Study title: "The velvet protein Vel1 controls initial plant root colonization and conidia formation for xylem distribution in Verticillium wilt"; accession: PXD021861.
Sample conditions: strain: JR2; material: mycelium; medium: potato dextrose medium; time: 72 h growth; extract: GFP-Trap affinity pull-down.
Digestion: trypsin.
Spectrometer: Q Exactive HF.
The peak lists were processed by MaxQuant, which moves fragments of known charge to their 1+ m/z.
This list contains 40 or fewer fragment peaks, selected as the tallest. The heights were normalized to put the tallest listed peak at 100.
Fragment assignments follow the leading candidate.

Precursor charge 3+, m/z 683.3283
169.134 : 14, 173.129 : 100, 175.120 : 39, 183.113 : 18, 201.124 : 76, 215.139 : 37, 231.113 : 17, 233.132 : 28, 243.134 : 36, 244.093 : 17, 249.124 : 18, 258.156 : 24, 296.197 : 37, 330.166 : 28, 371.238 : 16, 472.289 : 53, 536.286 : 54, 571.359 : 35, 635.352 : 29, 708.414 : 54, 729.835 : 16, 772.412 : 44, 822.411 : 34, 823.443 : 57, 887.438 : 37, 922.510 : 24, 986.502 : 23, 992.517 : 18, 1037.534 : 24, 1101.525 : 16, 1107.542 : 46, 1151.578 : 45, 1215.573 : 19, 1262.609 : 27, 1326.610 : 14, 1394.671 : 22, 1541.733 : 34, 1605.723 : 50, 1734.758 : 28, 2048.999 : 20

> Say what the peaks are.
175.120 -> y1; 536.286 -> y4; 635.352 -> y5; 772.412 -> y6; 887.438 -> y7; 986.502 -> y8; 1101.525 -> y9; 1215.573 -> y10; 729.835 -> y12 2+; 1605.723 -> y13; 1734.758 -> y14; 201.124 -> b2; 258.156 -> y2-CH4SO; 371.238 -> y3-CH4SO; 472.289 -> y4-CH4SO; 571.359 -> y5-CH4SO; 708.414 -> y6-CH4SO; 823.443 -> y7-CH4SO; 922.510 -> y8-CH4SO; 1037.534 -> y9-CH4SO; 1151.578 -> y10-CH4SO; 1326.610 -> y11-NH3; 1394.671 -> y12-CH4SO; 1541.733 -> y13-CH4SO; 183.113 -> b2-H2O; 296.197 -> b3-H2O; 173.129 -> a2; 215.139 -> internal-TL; 243.134 -> internal-IE; 244.093 -> internal-DQ; 330.166 -> internal-SIE

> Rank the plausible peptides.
{"LSIEFDQNDVDHVTLM(+15.99)R": 0.99}

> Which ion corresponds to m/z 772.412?
Ion y6 is the peak at m/z 772.412: the last 6 residues (HVTLMR), charge 1+.

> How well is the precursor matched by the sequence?
theoretical_mz=683.3300; error=-2.4 ppm.

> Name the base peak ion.
The m/z 173.129 peak is a2, meaning the first 2 residues (LS), charge 1+, minus CO.

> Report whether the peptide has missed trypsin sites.
None.